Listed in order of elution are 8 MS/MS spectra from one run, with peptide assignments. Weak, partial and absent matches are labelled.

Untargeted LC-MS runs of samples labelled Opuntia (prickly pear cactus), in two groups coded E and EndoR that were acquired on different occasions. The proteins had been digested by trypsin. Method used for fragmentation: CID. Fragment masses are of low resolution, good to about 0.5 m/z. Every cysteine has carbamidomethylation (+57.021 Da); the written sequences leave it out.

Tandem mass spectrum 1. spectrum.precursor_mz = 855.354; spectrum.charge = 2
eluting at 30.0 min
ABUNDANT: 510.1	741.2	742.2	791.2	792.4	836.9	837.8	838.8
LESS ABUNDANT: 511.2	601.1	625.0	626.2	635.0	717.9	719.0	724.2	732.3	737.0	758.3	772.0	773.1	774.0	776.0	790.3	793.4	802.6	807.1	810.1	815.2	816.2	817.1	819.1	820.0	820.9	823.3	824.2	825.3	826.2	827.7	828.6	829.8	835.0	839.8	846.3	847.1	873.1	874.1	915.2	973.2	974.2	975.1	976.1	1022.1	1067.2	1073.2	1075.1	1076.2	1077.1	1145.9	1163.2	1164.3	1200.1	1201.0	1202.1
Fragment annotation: 510.1 y5 | 625.0 y6 +D | 772.0 y7 +M[Oxidation] | 873.1 y8 +T | 974.2 y9 +T | 1075.1 y10 +T | 741.2 y14 2+ | 635.0 b6 | 836.9 b8 +TT | 819.1 b8-H2O | 1067.2 b10-H2O | 846.3 precursor-H2O 2+ | 511.2 y5 M+1 | 626.2 y6 M+1 | 773.1 y7 M+1 | 975.1 y9 M+1 | 1076.2 y10 M+1
Peptide: VEYGDATTTM[Oxidation]DPADAH
Certainty: medium
Close rivals: none

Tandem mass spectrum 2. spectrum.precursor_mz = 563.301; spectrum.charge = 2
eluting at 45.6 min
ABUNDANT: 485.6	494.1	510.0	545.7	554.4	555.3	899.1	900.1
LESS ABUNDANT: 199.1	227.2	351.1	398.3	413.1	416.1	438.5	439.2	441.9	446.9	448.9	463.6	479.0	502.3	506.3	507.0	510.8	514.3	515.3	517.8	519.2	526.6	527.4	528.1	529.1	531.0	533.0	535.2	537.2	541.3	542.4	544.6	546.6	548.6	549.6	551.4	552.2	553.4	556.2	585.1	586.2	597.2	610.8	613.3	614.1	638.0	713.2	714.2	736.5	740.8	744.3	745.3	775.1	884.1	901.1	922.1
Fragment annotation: 351.1 y3 +FGK | 514.3 y4 +Y | 899.1 y8 | 227.2 b2 +LL | 413.1 b4 +GE | 541.3 b5 +Q | 199.1 a2 | 554.4 precursor-H2O 2+ | 900.1 y8 M+1
Peptide: LLGEQAYFGK
Certainty: high
Close rivals: none

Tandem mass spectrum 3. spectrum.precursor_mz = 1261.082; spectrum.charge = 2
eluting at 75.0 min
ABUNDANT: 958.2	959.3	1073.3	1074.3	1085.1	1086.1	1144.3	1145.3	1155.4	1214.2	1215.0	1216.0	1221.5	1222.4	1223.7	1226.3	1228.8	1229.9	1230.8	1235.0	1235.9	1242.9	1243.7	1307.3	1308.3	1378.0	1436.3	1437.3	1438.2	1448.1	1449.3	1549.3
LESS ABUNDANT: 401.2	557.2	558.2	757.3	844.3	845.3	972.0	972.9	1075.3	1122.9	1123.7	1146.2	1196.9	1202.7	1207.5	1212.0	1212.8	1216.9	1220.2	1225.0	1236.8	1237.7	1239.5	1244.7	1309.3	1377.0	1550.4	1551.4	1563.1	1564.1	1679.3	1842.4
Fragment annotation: 401.2 y3 +LLR | 557.2 y5 +GV | 757.3 y7 +SL | 844.3 y8 +S | 958.2 y10 +GG | 1073.3 y11 +D | 1144.3 y12 +A | 1307.3 y13 +Y | 1436.3 y14 +E | 1122.9 y20 2+ | 972.0 b7 | 1085.1 b8 +I | 1214.2 b9 +E | 959.3 y10 M+1 | 1074.3 y11 M+1 | 1086.1 b8 M+1 | 1215.0 b9 M+1 | 1437.3 y14 M+1
Peptide: FEQCDYEIEYADGGSSLGVLLR
Certainty: high
Close rivals: none

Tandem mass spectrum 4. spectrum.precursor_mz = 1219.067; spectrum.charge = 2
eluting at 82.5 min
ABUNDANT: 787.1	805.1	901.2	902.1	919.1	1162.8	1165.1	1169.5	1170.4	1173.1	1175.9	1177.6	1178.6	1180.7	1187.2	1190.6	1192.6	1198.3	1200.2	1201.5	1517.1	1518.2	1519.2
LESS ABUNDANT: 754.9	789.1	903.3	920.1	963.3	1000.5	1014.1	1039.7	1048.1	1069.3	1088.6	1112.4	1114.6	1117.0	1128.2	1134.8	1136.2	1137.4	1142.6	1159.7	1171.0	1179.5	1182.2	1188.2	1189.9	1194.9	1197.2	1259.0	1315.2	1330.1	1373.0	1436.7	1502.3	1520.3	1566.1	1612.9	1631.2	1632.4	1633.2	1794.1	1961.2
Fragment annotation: 787.1 y6 | 901.2 y7 +N | 1014.1 y8 +L | 1177.6 y9 +Y | 805.1 b7 | 919.1 b8 +N | 902.1 y7 M+1 | 920.1 b8 M+1
Peptide: SM[Oxidation]QLTDLNPQDYLNFYCLGK as its M+1 isotope
Certainty: medium
Close rivals: none

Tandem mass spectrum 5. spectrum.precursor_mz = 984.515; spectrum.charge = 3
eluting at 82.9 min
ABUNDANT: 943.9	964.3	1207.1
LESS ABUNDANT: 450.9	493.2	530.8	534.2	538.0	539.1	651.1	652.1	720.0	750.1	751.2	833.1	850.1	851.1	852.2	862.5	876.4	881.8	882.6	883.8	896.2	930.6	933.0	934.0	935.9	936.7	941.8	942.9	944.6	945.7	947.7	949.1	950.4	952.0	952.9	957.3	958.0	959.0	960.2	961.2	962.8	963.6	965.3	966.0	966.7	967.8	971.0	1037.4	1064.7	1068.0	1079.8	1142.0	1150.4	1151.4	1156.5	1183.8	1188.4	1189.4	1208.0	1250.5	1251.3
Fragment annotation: 950.4 y8 | 881.8 y16 2+ | 876.4 b8 | 530.8 b10 2+ +LA | 1207.1 b23 2+ | 1250.5 b24 2+ +S
Peptide: HLANILTLLAQPVEGEGDESLVLSM[Oxidation]ER as its M+1 isotope
Certainty: fairly high
Close rivals: none

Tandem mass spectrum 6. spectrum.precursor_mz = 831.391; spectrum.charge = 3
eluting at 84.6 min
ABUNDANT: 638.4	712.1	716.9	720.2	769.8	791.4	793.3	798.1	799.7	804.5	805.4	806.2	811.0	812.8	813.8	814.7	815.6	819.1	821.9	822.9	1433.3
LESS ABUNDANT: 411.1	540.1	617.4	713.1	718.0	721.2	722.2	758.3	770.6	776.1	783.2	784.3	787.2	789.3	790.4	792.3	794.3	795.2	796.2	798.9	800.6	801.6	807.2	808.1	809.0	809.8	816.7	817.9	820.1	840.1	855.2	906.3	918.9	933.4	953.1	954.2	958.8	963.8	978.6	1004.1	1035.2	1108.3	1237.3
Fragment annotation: 712.1 y6 | 811.0 y13 2+ | 1035.2 y17 2+ | 720.2 b12 2+ | 769.8 b13 2+ +V | 918.9 b16 2+ +LQG | 713.1 y6 M+1
Peptide: LPPDTPYSEFEYVLQGM[Oxidation]GFER as its M+1 isotope
Certainty: medium
Close rivals: none

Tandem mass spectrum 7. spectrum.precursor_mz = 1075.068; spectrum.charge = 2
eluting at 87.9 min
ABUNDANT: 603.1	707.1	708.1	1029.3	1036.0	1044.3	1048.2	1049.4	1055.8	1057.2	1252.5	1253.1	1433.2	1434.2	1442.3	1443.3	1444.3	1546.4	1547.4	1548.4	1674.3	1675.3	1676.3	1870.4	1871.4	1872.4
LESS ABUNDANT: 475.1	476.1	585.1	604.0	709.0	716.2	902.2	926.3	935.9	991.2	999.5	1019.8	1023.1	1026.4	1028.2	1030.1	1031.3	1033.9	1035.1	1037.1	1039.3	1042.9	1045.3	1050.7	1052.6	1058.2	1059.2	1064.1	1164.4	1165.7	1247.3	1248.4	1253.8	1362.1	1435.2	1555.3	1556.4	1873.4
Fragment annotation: none made
Peptide: no reliable match

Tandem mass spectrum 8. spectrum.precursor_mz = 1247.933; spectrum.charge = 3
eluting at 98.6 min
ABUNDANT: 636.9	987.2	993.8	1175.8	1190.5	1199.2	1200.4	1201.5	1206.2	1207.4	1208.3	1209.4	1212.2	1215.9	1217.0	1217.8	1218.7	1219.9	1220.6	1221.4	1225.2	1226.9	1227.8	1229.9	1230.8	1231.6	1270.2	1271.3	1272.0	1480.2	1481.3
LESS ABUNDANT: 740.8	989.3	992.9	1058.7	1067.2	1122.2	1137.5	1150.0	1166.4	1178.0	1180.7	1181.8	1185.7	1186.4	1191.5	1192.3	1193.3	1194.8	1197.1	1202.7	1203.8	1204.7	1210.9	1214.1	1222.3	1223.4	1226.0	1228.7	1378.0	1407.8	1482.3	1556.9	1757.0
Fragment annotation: 992.9 y17 2+ | 1757.0 b17 | 1067.2 b21 2+ | 1378.0 b26 2+ | 1122.2 b22-H2O 2+
Peptide: FPALYNFGDSNSDTGGISAAFQPIPWPYGQTFFK as its M+1 isotope
Certainty: low
Close rivals: MASTSCFFHHHAAAISGPVAARNPGSQRYPMAASR (very low)
Different peptides fit this precursor.